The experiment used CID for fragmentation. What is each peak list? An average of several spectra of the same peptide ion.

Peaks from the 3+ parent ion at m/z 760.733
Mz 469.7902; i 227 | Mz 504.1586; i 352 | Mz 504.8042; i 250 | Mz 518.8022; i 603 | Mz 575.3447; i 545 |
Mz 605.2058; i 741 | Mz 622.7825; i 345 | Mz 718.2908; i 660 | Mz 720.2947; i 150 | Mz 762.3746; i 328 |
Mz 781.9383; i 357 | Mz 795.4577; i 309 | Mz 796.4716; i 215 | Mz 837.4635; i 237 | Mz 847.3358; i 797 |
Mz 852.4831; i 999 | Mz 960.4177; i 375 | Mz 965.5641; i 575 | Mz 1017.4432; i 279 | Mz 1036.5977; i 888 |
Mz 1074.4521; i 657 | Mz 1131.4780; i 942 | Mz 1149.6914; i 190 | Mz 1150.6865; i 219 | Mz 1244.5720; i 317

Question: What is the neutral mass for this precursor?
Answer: The expression (m/z − 1.00728) × 3 evaluates to 2279.177 Da.

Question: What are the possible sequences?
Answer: KPSVAAIQGLALGGGLELTMGC[Carbamidomethyl]H [0.99]

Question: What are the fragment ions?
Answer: y4 504.1586 | b11^2 518.8022 | b12^2 575.3447 | y5 605.2058 | y12^2 622.7825 | y6 718.2908 | b17^2 781.9383 | b8 795.4577 | b8 iso1 796.4716 | y7 847.3358 | b9 852.4831 | y8 960.4177 | b10 965.5641 | y9 1017.4432 | b11 1036.5977 | y10 1074.4521 | y11 1131.4780 | b12 1149.6914 | b12 iso1 1150.6865 | y12 1244.5720

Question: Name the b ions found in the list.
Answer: b8, b9, b10, b11, b12 and b17.

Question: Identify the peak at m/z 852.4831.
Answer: m/z 852.4831 represents b9, namely the first 9 residues (KPSVAAIQG), charge 1+.

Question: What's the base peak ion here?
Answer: That peak, m/z 852.4831, is b9: the first 9 residues (KPSVAAIQG), charge 1+.